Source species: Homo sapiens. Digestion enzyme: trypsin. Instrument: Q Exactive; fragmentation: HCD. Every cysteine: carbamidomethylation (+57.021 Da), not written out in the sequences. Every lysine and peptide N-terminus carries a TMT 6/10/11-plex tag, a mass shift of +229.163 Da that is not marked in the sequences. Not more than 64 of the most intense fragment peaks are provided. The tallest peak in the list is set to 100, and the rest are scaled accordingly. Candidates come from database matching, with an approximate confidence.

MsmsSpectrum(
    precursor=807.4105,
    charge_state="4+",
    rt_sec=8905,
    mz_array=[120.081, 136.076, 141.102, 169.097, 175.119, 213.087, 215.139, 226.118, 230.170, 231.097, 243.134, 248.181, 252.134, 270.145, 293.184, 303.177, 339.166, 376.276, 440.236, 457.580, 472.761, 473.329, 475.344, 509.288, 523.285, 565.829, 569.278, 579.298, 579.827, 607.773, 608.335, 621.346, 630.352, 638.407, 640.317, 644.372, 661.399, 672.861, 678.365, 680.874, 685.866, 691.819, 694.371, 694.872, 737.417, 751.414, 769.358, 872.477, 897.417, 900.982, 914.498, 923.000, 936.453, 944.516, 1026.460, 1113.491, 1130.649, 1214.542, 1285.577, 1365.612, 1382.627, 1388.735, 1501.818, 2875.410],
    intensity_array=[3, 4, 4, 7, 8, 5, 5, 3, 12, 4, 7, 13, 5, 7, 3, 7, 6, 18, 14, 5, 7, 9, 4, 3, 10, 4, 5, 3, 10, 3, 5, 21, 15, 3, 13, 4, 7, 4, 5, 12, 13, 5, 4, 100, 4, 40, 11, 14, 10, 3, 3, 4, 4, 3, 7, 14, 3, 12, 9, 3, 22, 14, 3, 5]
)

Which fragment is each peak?
b10++: 694.87
b11++: 751.41
y12+: 1382.63
b9-H2O++: 621.35
b9++: 630.35
b10+: 1388.74
y3+: 440.24
b13++: 872.48
y9+: 1113.49
y5+: 640.32
b10-H2O++: 685.87
whole tag: 230.17
y10+: 1214.54
y6+: 769.36
b7++: 523.29
b8++: 579.83
y7+: 897.42
y11+: 1285.58
y1+: 175.12
y8+: 1026.46
internal PA: 169.10
internal EI: 243.13
b6++: 472.76
b3+: 661.40
y2+: 303.18
internal TPA: 270.15
y4+: 569.28
internal TPA-H2O: 252.13
internal TL: 215.14
y12++: 691.82
internal ET-H2O: 213.09
internal PA-CO: 141.10
b14++: 923.00
internal ET: 231.10
b3-NH3+: 644.37
y10++: 607.77
b6+: 944.52
b11+: 1501.82
immonium F: 120.08
y12-NH3+: 1365.61
internal QP: 226.12

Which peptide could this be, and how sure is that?
* RFQPGETLTEILETPATSEQEAEHQR, 0.99

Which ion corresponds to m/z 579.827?
m/z 579.827 represents b8++, namely the first 8 residues (RFQPGETL), charge 2+.